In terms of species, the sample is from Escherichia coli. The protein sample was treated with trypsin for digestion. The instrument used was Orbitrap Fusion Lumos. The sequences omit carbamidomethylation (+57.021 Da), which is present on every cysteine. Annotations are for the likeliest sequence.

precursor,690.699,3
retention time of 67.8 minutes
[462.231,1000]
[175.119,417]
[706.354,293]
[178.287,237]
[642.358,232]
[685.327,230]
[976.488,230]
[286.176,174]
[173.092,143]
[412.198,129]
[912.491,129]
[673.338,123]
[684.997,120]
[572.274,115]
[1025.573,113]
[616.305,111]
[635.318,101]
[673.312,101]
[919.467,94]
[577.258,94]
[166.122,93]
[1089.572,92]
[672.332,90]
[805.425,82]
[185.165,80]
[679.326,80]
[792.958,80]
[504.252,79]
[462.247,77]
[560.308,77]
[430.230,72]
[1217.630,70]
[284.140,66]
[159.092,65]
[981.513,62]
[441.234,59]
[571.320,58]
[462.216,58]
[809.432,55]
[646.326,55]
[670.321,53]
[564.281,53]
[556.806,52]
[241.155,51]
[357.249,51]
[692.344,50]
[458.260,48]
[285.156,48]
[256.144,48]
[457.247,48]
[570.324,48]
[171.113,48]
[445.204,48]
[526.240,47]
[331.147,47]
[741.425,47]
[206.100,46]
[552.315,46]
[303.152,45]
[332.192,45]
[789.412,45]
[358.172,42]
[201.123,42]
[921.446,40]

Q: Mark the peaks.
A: 159.092 immonium W, 173.092 b2, 175.119 y1, 285.156 internal-VAN, 286.176 b3, 412.198 internal-PWQ, 526.240 internal-NPWQ, 552.315 b6-H2O, 564.281 y4, 570.324 b6, 571.320 y5-CH4SO, 635.318 y5, 642.358 y6-CH4SO, 706.354 y6, 741.425 y7-CH4SO, 805.425 y7, 912.491 y9-CH4SO, 919.467 y8, 976.488 y9, 981.513 b9, 1025.573 y10-CH4SO, 1089.572 y10, 1217.630 y11

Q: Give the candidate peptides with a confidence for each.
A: TALVANPWQLGNVAAM(+15.99)LER
Confidence in the match: confident

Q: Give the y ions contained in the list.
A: y1, y4, y5, y6, y7, y8, y9, y10 and y11.

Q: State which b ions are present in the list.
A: b2, b3, b6 and b9.